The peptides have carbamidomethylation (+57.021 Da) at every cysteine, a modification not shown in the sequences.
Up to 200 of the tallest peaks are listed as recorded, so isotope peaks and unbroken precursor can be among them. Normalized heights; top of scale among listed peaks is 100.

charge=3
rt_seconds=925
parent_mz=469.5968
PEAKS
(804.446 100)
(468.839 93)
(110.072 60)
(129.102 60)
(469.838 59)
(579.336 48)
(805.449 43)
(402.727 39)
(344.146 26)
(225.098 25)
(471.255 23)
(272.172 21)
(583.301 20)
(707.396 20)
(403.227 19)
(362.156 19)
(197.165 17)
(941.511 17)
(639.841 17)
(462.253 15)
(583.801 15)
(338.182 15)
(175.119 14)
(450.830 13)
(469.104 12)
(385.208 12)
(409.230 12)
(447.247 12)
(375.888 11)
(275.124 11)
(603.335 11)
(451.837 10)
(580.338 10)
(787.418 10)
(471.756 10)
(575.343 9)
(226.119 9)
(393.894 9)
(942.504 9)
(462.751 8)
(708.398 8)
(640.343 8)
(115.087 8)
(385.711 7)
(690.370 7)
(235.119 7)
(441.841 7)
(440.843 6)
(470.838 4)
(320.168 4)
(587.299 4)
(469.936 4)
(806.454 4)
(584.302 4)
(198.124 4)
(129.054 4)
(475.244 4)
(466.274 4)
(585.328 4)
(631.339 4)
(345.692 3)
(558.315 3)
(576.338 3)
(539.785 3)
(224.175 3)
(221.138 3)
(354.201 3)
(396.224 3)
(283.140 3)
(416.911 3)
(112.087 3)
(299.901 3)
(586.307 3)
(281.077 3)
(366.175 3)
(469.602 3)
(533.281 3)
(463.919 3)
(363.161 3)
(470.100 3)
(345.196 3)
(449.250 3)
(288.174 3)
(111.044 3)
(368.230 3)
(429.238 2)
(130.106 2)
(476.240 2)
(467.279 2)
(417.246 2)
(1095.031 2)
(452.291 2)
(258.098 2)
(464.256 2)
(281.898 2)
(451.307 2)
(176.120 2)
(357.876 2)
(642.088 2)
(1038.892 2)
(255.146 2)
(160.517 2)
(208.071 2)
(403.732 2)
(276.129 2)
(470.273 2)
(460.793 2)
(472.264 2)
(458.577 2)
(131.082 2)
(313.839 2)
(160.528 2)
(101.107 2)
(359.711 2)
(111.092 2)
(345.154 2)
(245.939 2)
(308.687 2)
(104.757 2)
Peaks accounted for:
175.119  y1
272.172  y2
409.230  y3
579.336  y5
707.396  y6
354.201  y6++
804.446  y7
402.727  y7++
941.511  y8
471.255  y8++
539.785  y9++
583.301  y10++
639.841  y11++
466.274  b4
603.335  b5
255.146  y2-NH3
690.370  y6-NH3
787.418  y7-NH3
224.175  b2-H2O
449.250  b4-NH3
585.328  b5-H2O
586.307  b5-NH3
101.107  a1
575.343  a5
463.919  p-NH3+++
198.124  int(PQ-CO)
225.098  int(SH)
226.119  int(PQ)
235.119  int(HP)
275.124  int(HH)
283.140  int(PQG)
338.182  int(ISH)
344.146  int(SHH-H2O)
362.156  int(SHH)
396.224  int(PQGL)
475.244  int(ISHH)
533.281  int(PQGLH)
110.072  H immonium
112.087  R-NH3 immonium
276.129  int(HH) iso1
363.161  int(SHH) iso1
403.227  y7++ iso1
403.732  y7++ iso2
464.256  p-NH3+++ iso1
471.756  y8++ iso1
580.338  y5 iso1
583.801  y10++ iso1
584.302  y10++ iso2
640.343  y11++ iso1
708.398  y6 iso1
805.449  y7 iso1
806.454  y7 iso2
Peptide matches:
1) KISHHPQGLHPR | high
Precursor error: -0.4 ppm | Backbone bonds with an ion: 10 of 11 | Protein: Spermatogenesis-associated protein 31E1 (SPATA31E1, Q6ZUB1) | Location: 1266-1277 | Protein's organism: Homo sapiens | Precursor neutral mass: 1405.769 Da | Residues whose order the peaks leave open: G8-L9

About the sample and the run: This sample is of Homo sapiens origin. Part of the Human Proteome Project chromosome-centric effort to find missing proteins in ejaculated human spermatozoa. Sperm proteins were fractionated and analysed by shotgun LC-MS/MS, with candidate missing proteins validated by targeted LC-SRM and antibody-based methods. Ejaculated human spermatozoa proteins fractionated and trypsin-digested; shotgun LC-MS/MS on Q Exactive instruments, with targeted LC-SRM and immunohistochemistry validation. Recorded for this sample: material: ejaculated spermatozoa. The peptides come from proteins digested with trypsin. Ions fragmented via HCD.